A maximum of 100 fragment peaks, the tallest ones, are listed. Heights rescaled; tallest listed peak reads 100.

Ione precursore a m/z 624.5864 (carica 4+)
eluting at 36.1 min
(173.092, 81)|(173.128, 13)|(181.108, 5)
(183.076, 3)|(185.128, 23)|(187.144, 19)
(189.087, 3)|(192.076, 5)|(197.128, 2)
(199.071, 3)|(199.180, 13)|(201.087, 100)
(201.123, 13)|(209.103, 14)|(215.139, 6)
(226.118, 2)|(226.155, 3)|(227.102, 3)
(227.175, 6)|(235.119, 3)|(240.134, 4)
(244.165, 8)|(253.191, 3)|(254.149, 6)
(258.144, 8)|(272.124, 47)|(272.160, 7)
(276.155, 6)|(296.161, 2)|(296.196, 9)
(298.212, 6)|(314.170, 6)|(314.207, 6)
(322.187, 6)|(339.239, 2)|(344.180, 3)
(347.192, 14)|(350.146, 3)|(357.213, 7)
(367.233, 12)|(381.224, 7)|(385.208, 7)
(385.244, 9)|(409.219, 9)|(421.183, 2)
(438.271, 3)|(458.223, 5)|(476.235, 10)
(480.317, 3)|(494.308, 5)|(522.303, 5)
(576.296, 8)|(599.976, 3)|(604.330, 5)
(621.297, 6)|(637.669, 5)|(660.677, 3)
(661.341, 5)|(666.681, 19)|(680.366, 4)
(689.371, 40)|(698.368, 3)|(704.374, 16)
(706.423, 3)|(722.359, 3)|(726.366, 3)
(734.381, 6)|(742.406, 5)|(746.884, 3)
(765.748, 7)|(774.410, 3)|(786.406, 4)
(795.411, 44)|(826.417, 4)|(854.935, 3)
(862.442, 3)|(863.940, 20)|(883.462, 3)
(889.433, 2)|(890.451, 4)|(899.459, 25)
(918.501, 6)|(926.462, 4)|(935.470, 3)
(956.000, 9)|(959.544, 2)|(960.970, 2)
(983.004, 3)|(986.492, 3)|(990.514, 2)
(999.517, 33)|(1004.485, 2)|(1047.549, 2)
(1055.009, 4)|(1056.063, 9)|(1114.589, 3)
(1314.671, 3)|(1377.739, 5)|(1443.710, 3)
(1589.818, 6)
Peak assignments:
173.09: a2
173.13: internal-IS-CO
181.11: internal-AH-CO
183.08: b2-H2O
185.13: internal-AL
199.18: internal-LI-CO
201.09: b2
201.12: internal-IS
209.10: internal-AH
227.18: internal-LI
235.12: internal-HP
254.15: internal-SIA-H2O
258.14: y2-H2O
272.12: b3
272.16: internal-SIA
276.16: y2
296.16: internal-EAL-H2O
296.20: internal-LIS-H2O
298.21: internal-ALI
314.17: internal-EAL
314.21: internal-LIS
322.19: internal-IAH
347.19: y3
350.15: internal-HPD
357.21: a4
385.21: b4
385.24: internal-ALIS
409.22: internal-SIAH
421.18: internal-AHPD
458.22: y4-H2O
476.24: y4
576.30: y14 3+
599.98: y15 3+
604.33: y5
637.67: y16 3+
666.68: y17 3+
680.37: y11-H2O 2+
689.37: y11 2+
704.37: y18 3+
746.88: y12 2+
765.75: y20 3+
786.41: y13-H2O 2+
795.41: y13 2+
854.94: y14-H2O 2+
863.94: y14 2+
890.45: y15-H2O 2+
899.46: y15 2+
956.00: y16 2+
959.54: y8
990.51: y17-H2O 2+
999.52: y17 2+
1047.55: y18-NH3 2+
1056.06: y18 2+
1377.74: y11
1589.82: y13
Candidates:
  AEALISIAHPDFRDELIKEAEK (99%)
Precursor mass error: +3.9 ppm | Observed mass: 2494.316 Da

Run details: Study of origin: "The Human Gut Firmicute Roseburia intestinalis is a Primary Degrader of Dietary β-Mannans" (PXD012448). Organism: Roseburia intestinalis L1-82. Sample conditions: strain: L1-82; genome: PRJNA30005; medium: YCFA with 0.5% glucose; time: mid-exponential phase. Digested with trypsin. The mass spectrometer used was Q Exactive, with HCD as the fragmentation method.